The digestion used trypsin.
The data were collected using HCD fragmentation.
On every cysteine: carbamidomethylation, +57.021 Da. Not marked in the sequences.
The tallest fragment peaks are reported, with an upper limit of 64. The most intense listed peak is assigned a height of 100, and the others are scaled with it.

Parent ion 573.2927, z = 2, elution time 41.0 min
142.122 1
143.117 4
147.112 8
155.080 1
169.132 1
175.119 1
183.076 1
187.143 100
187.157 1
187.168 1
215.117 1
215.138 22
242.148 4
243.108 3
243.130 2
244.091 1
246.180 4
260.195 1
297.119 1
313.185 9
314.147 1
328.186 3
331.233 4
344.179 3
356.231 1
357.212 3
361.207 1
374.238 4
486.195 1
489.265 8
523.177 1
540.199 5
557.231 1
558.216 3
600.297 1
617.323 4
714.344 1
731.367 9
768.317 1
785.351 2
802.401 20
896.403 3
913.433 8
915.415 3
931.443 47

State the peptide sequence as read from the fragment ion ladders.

The neutral mass of the precursor (m/z 573.2927, 2+) is 1144.571 Da.

The y ladder begins at 19.018 (water plus a proton) and is read from the C-terminus:
y1 147.112: +128.094 = K
y2 246.180: +99.068 = V
y3 374.238: +128.058 = Q
y4 489.265: +115.027 = D
y5 617.323: +128.058 = Q
y6 731.367: +114.044 = N
y7 802.401: +71.034 = A
y8 931.443: +129.042 = E
Gap between the last y ion and the whole peptide (MH+): 214.14 = a gap consistent with L/I + T

We read the b series from the N-terminus, starting from a proton (1.007):
b2 215.138: +214.131 = a gap consistent with L/I + T
b3 344.179: +129.041 = E

That gives <214.131>EANQDQVK; these steps do not settle the rest.

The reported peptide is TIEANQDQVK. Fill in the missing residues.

214.131: TI, 214.132 by calculation
Total: 1144.572 Da calculated, 1144.571 Da from the precursor.

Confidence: 0.99
Fragment annotation: {"147.112": "y1", "187.143": "a2", "215.138": "b2", "243.108": "int(NQ)", "244.091": "int(QD)", "246.180": "y2", "314.147": "int(ANQ)", "344.179": "b3", "357.212": "y3-NH3", "374.238": "y3", "486.195": "int(NQDQ)", "489.265": "y4", "600.297": "y5-NH3", "617.323": "y5", "714.344": "y6-NH3", "731.367": "y6", "802.401": "y7", "913.433": "y8-H2O", "931.443": "y8"}